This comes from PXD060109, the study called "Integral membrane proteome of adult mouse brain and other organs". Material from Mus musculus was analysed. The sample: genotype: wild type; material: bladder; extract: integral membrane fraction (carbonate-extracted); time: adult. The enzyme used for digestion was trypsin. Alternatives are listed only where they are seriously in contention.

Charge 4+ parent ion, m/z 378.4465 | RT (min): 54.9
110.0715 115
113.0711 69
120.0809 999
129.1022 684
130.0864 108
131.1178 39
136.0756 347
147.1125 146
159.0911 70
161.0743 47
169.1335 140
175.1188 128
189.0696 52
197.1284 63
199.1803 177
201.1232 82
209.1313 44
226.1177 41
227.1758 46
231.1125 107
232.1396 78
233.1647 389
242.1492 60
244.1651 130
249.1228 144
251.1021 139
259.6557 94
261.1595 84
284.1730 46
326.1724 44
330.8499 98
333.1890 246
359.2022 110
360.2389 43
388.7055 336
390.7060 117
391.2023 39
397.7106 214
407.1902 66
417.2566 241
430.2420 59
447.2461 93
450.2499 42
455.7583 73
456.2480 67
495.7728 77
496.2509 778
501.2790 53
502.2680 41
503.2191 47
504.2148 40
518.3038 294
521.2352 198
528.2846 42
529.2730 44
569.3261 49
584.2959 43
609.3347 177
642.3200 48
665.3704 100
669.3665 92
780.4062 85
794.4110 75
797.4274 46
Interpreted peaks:
* 175.1188 = y1+
* 360.2389 = y2+
* 417.2566 = y3+
* 209.1313 = y3++
* 518.3038 = y4+
* 259.6557 = y4++
* 665.3704 = y5+
* 333.1890 = y5++
* 794.4110 = y6+
* 397.7106 = y6++
* 447.2461 = y7++
* 495.7728 = y8++
* 330.8499 = y8+++
* 407.1902 = b3+
* 521.2352 = b4+
* 501.2790 = y4-NH3+
* 388.7055 = y6-H2O++
* 503.2191 = b4-H2O+
* 504.2148 = b4-NH3+
* 251.1021 = a2+
* 169.1335 = internal PV-CO
* 197.1284 = internal PV
* 231.1125 = internal FT-H2O
* 249.1228 = internal FT
* 326.1724 = internal PVE
* 120.0809 = Imm-F
* 136.0756 = Imm-Y
Candidate: DYKNPVEFTGK(cam)R
Assignment confidence: 75%
Alternative assignments: none found